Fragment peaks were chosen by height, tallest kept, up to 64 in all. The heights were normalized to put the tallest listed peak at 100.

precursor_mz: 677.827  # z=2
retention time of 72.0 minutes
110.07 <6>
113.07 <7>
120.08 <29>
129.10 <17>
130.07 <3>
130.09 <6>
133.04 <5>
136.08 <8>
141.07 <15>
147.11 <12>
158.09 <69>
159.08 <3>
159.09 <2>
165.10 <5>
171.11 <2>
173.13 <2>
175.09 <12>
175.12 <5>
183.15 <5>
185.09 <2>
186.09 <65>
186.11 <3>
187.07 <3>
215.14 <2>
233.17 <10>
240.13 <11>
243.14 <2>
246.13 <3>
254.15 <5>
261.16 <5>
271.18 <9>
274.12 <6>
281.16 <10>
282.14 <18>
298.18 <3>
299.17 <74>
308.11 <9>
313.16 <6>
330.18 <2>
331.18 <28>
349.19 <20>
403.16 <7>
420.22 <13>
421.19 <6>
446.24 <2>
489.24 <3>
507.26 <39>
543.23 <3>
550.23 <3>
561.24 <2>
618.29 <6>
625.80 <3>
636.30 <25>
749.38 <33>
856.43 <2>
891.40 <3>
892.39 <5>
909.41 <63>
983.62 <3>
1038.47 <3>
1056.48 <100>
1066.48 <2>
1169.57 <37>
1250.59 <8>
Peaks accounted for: 120.08 [imm(F)], 129.10 [y1-H2O], 130.09 [y1-NH3], 133.04 [imm(C(cam))], 141.07 [int(SA-H2O)], 147.11 [y1], 158.09 [a2], 159.08 [int(SA)], 159.09 [imm(W)], 186.09 [b2], 215.14 [int(LE-CO)], 233.17 [int(LF-CO)], 243.14 [int(LE)], 246.13 [int(C(cam)L-CO)], 261.16 [int(LF)], 271.18 [a3], 274.12 [int(C(cam)L)], 281.16 [b3-H2O], 282.14 [b3-NH3], 299.17 [b3], 308.11 [int(FC(cam))], 331.18 [y2-H2O], 349.19 [y2], 403.16 [int(C(cam)LE)], 420.22 [y3], 421.19 [int(LFC(cam))], 446.24 [b4], 489.24 [y4-H2O], 507.26 [y4], 550.23 [int(FC(cam)LE)], 618.29 [y5-H2O], 636.30 [y5], 749.38 [y6], 891.40 [y7-H2O], 892.39 [y7-NH3], 909.41 [y7], 1038.47 [y8-H2O], 1056.48 [y8], 1169.57 [y9]
Ranking:
1) NALFC(cam)LESAW(ox)K | 0.90
Monoisotopic mass: 1353.6387 Da; Cleavages seen: 9 of 10; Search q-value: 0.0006; Organism: Homo sapiens; Precursor neutral mass: 1353.639 Da; Order not shown by the fragments: N1-A2

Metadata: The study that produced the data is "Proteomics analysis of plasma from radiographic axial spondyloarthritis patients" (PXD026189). The sample was prepared from Homo sapiens. Plasma proteomics of biologic-naive axial spondyloarthritis patients before and during treatment with the TNF inhibitor adalimumab, sampled at baseline, day 3-5, week 2 and week 14. Patients were classified as responders or non-responders by ASAS20 at week 14 to find markers of treatment effect and response. Conditions of this sample: material: depleted plasma; treatment: adalimumab; clinical group: axial spondyloarthritis, non-responder. The enzyme used for digestion was trypsin. The experiment used Q Exactive HF as its mass spectrometer.